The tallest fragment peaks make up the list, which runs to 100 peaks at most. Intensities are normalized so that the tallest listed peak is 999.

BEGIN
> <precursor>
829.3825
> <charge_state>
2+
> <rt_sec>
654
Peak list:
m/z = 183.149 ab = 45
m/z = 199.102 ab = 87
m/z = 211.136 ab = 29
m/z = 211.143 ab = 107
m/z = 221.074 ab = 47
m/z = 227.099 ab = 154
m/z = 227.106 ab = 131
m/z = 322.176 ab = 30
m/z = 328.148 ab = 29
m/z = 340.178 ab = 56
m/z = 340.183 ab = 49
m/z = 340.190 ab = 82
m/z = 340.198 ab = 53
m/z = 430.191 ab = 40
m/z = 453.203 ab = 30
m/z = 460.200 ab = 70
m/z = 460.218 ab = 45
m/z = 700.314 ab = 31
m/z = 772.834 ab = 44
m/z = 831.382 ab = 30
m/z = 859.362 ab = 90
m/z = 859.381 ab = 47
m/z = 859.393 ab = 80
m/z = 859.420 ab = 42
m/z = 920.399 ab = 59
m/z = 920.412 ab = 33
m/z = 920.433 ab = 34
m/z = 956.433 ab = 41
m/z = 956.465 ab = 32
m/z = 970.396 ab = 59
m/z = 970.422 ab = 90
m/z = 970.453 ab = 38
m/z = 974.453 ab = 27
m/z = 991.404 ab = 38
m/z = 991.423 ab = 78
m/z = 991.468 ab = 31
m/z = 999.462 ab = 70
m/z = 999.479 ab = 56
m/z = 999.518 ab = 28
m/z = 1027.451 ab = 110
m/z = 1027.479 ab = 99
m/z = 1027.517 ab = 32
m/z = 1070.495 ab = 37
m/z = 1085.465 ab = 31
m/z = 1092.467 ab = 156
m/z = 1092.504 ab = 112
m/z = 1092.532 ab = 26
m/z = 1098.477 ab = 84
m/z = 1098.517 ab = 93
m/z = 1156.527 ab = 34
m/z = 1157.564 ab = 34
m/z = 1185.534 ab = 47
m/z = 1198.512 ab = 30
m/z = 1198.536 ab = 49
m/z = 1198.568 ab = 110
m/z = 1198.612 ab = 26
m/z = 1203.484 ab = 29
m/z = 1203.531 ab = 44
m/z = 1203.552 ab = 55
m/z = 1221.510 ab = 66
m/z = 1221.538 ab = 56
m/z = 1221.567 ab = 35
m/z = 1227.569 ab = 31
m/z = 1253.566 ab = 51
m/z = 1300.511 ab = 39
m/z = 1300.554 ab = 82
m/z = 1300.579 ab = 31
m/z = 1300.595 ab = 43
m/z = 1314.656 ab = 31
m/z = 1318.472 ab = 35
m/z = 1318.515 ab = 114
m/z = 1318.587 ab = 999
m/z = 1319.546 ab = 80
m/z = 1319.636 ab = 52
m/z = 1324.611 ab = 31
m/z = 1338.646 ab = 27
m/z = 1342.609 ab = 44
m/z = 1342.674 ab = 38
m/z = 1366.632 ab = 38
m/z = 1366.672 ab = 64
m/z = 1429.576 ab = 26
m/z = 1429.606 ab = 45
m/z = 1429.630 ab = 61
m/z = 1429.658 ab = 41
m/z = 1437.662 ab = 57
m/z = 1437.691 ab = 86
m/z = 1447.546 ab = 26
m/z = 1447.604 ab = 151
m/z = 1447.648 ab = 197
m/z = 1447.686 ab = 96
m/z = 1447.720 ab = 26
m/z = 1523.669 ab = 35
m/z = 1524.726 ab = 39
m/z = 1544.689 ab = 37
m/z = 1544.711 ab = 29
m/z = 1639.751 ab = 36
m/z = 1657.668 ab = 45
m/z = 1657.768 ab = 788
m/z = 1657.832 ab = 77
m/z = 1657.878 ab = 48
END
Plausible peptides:
* LPEPETASRCNPAASD, probability 99%
Mods: none
Mass error: +5.5 ppm
Explained intensity: 33%
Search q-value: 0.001
Annotated peaks: 183.15 is a2+; 211.14 is b2+; 221.07 is y2+; 322.18 is b3-H2O+; 328.15 is int. PET; 340.19 is b3+; 460.20 is y5+; 772.83 is y15++; 920.40 is y9+; 991.42 is y10+; 1092.47 is y11+; 1198.57 is b11+; 1203.48 is y12-H2O+; 1221.51 is y12+; 1300.55 is y13-H2O+; 1318.59 is y13+; 1338.65 is a13+; 1366.63 is b13+; 1429.61 is y14-H2O+; 1437.69 is b14+; 1447.60 is y14+; 1524.73 is b15+; 1544.69 is y15+

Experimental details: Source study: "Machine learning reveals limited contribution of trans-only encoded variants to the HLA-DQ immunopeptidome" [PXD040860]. Organism(s): Homo sapiens. The sample: run type: fraction series; strain: IHW09090; material: HLA-homozygous B lymphoblastoid cells; medium: RPMI with 15% fetal bovine serum and sodium pyruvate; extract: HLA-DQ-bound peptides (SPVL3 antibody affinity eluate); fraction: RP-HPLC fraction 17. No digest: the peptides were measured without adding a protease. The experiment used TripleTOF 5600 as its mass spectrometer.